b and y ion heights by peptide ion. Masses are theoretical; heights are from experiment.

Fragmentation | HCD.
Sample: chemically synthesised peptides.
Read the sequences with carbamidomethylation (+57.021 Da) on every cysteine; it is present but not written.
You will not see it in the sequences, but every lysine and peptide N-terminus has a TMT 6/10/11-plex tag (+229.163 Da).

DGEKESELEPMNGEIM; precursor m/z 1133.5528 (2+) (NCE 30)
{150.058, 40} "y1"
{263.142, 140} "y2"
{345.197, 580} "b1"
{402.219, 40} "b2"
{531.261, 100} "b3"
{673.864, 240} "b8^2"
{738.385, 1000} "b9^2"
{786.911, 220} "b10^2"
{791.343, 360} "y7"
{852.432, 240} "b11^2"
{888.519, 100} "b4"
{909.453, 120} "b12^2"
{920.385, 20} "y8"
{937.964, 60} "b13^2"
{1002.485, 260} "b14^2"
{1017.562, 120} "b5"
{1059.027, 100} "b15^2"
{1104.594, 80} "b6"
{1233.636, 200} "b7"
{1346.720, 180} "b8"
{1475.763, 560} "b9"
{1703.856, 20} "b11"

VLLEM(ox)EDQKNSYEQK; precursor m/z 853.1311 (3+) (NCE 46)
{329.239, 1000} "b1"
{376.276, 300} "y1"
{442.323, 730} "b2"
{504.334, 190} "y2"
{555.407, 330} "b3"
{633.377, 130} "y3"
{677.890, 20} "y7^2"
{684.449, 250} "b4"
{741.919, 40} "y8^2"
{796.440, 70} "y4"
{799.433, 10} "y9^2"
{883.472, 80} "y5"
{937.472, 10} "y11^2"
{997.515, 80} "y6"

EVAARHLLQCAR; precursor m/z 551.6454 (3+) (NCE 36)
{175.119, 1000} "y1"
{246.156, 90} "y2"
{359.213, 240} "b1"
{378.732, 620} "b5^2"
{406.187, 120} "y3"
{447.261, 170} "b6^2"
{449.240, 230} "y7^2"
{458.281, 190} "b2"
{503.803, 260} "b7^2"
{527.290, 50} "y8^2"
{529.318, 310} "b3"
{534.245, 340} "y4"
{560.345, 370} "b8^2"
{598.327, 130} "y10^2"
{600.355, 300} "b4"
{624.375, 410} "b9^2"
{647.329, 800} "y5"
{704.390, 180} "b10^2"
{739.909, 290} "b11^2"
{756.457, 70} "b5"
{760.413, 570} "y6"
{897.472, 630} "y7"